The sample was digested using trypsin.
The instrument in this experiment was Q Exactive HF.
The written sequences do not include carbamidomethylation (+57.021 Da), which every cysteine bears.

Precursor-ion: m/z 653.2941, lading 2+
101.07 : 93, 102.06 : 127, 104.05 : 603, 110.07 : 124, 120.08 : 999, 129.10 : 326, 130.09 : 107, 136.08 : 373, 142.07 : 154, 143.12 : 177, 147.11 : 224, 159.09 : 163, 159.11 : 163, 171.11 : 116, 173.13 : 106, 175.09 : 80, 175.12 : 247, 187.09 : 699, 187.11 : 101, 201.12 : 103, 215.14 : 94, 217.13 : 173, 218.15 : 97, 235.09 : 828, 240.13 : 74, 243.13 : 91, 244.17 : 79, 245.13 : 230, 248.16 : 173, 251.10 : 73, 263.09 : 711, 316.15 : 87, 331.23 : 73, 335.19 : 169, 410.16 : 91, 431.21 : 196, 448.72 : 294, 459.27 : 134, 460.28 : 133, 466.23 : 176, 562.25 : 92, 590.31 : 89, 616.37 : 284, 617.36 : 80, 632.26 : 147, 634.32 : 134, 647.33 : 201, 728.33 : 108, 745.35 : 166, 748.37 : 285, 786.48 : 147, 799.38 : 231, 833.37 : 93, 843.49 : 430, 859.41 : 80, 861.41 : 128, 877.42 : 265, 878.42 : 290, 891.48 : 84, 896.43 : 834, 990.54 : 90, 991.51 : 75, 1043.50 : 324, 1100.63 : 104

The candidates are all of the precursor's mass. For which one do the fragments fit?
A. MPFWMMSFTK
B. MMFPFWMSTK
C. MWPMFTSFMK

MMFPFWMSTK, option B. Matching the b and y ions to the spectrum gives 3 for A, 10 for B and 1 for C.

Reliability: confident, 99%
Ions assigned: 104.05: imm M; 120.08: imm F; 129.10: y1-H2O; 130.09: y1-NH3; 147.11: y1; 159.09: imm W; 217.13: int. FP-CO; 235.09: a2; 245.13: int. FP; 248.16: y2; 263.09: b2; 335.19: y3; 410.16: b3; 431.21: int. PFW; 448.72: y7 2+; 466.23: y4; 562.25: int. PFWM; 799.38: y6; 878.42: y7-H2O; 896.43: y7; 1043.50: y8
Probable second peptide in the scan: MANSDILISGLGGLGVEIAK, charge 3, m/z 653.36; its peaks: 218.15: y2; 331.23: y3; 460.28: y4; 616.37: y6; 745.35: b7; 786.48: y8; 843.49: y9; 1100.63: y12